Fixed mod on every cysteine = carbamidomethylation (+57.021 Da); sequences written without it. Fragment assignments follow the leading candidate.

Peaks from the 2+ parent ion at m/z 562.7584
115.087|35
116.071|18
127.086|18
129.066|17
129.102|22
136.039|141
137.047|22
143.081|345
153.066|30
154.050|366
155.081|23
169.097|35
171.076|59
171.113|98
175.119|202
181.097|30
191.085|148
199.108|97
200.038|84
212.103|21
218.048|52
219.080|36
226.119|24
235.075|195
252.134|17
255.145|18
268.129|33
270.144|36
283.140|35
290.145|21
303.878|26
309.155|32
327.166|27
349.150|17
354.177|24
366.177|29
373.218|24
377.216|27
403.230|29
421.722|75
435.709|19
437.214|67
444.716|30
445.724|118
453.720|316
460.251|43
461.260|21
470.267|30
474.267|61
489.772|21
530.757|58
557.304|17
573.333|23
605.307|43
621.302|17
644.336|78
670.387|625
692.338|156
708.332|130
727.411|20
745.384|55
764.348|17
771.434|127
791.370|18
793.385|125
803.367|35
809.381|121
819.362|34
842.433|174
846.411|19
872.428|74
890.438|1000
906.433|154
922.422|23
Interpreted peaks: 175.119 = y_1, 290.145 = y_2, 403.230 = y_3, 474.267 = y_4, 605.307 = y_5, 692.338 = y_6, 793.385 = y_7, 890.438 = y_8, 445.724 = y_8(2+), 235.075 = b_2, 872.428 = y_8-H2O, 437.214 = y_8-NH3(2+), 171.076 = b_2-CH4SO, 268.129 = b_3-CH4SO, 530.757 = prec-CH4SO(2+)
Rank 1: SM(ox)PTSMALDR (99%)
Theoretical neutral mass: 1123.5002 Da | Precursor mass error: +1.8 ppm | Bond coverage: 8 of 9 | Taxon: Homo sapiens | Precursor neutral mass: 1123.502 Da | Residues whose order the peaks leave open: S1-M2

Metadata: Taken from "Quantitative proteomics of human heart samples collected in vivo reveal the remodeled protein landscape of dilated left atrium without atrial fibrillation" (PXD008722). The sample was sourced from Homo sapiens. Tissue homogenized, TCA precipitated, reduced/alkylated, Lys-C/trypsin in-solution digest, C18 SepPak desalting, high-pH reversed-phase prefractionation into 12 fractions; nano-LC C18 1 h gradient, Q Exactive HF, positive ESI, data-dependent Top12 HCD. Conditions of this sample: material: right atrium biopsy; clinical group: mitral valve regurgitation; fraction: 7. Proteins were cut into peptides with trypsin. The experiment used HCD for fragmentation.